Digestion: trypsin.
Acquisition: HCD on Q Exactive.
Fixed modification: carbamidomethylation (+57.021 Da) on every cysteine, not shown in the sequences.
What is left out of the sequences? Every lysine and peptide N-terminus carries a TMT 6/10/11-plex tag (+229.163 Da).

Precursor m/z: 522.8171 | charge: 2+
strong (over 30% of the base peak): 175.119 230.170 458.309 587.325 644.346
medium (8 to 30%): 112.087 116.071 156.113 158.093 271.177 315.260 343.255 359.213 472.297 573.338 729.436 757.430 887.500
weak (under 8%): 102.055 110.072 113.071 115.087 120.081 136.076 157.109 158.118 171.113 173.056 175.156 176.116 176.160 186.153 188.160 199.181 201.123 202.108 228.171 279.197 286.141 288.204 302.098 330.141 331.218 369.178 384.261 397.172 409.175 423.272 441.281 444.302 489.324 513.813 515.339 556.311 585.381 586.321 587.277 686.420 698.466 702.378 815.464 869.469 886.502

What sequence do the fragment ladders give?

Taking the precursor at m/z 522.8171 with its charge of 2+, we get a neutral mass of 1043.620 Da.

y series, C-terminal end first, starting from the mass of water plus a proton (19.018):
y1 175.119: +156.101 = R
y2 288.204: +113.085 = L/I
y4 458.309: +170.105 = a gap (could be A + V, or G + L/I, in either order)
y6 686.420: +228.111 = a gap (could be D + L/I, or E + V, or M + P, in either order)
MH+ - last y ion: 358.21 = E with the terminal +229.16

b ions in order from the N-terminus, measured from a proton (1.007):
b1 359.213: +358.206 = E with the terminal +229.16
b3 587.325: +228.112 = a gap (could be D + L/I, or E + V, or M + P, in either order)
b4 644.346: +57.021 = G
b5 757.430: +113.084 = L/I
What is left from the last b ion to MH+ less water: 269.19 = a gap (could be L/I + R, in either order)

So far the sequence reads E<gap 228.112>GLLR, with masses in place of the unread parts. Leu and Ile weigh the same, so both are written L.

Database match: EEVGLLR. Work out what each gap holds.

EV accounts for the 228.112 gap (calc. 228.111).
Whole peptide: calculated 1043.618 Da, measured 1043.620.

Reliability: very strong, 98%
Labelled peaks:
175.119,y1
458.309,y4
587.325,b3
644.346,b4
230.170,whole tag
757.430,b5
158.093,y1-17
729.436,a5
271.177,y2-17
112.087,imm(R-17)
359.213,b1
288.204,y2
157.109,y1-18
441.281,y4-17
286.141,EVG internal
331.218,a1
686.420,y6
171.113,GL internal
513.813,precursor-18(2+)
102.055,imm(E)
384.261,y3-17